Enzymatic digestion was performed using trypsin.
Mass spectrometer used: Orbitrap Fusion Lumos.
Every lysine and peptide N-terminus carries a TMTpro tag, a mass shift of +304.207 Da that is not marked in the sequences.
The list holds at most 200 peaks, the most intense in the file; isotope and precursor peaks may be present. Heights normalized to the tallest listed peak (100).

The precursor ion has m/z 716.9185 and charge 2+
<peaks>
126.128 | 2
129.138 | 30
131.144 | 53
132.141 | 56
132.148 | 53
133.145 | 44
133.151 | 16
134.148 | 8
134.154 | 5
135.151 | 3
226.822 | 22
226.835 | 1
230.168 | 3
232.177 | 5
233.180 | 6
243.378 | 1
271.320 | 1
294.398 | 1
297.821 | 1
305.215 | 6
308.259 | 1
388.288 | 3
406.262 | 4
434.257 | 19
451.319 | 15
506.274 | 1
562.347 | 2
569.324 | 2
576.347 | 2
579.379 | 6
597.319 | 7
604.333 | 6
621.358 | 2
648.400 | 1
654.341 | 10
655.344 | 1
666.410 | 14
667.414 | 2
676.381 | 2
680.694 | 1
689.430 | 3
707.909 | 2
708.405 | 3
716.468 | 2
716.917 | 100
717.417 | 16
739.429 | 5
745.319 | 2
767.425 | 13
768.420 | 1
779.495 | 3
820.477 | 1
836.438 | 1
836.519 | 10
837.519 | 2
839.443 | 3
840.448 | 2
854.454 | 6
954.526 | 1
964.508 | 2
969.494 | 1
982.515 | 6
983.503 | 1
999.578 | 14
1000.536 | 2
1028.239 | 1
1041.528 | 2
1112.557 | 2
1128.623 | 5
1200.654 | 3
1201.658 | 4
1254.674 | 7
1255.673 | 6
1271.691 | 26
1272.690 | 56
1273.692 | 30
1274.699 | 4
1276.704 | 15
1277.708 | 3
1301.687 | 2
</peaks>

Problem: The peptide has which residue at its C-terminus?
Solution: That is lysine (K).

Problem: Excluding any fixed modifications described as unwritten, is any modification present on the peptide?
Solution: No, there is none to report.

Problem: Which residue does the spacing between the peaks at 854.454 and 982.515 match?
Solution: gap=128.061; residue=glutamine (Q); residue mass=128.059

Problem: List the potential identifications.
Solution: EYGLSQK (near certain, 99%)

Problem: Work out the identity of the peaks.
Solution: 716.917: precursor 2+, 132.141: tag reporter, 131.144: tag reporter, 132.148: tag reporter, 133.145: tag reporter, 129.138: tag reporter, 434.257: b1, 717.417: precursor 2+ iso1, 133.151: tag reporter, 451.319: y1, 999.578: y6, 666.410: y3, 767.425: b4, 654.341: b3, 836.519: y5, 134.148: tag reporter, 597.319: b2, 305.215: tag ion, 982.515: b6, 579.379: y2, 854.454: b5, 739.429: a4, 134.154: tag reporter, 406.262: a1, 708.405: precursor-NH3 2+, 135.151: tag reporter, 779.495: y4, 126.128: tag reporter, 667.414: y3 iso1, 964.508: b6-H2O, 569.324: a2, 837.519: y5 iso1, 562.347: y2-NH3, 707.909: precursor-H2O 2+, 954.526: a6, 655.344: b3 iso1, 648.400: y3-H2O

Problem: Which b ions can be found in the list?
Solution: b1, b2, b3, b4, b5 and b6.

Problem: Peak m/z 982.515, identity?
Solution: m/z 982.515: b6, the first 6 residues (EYGLSQ), charge 1+.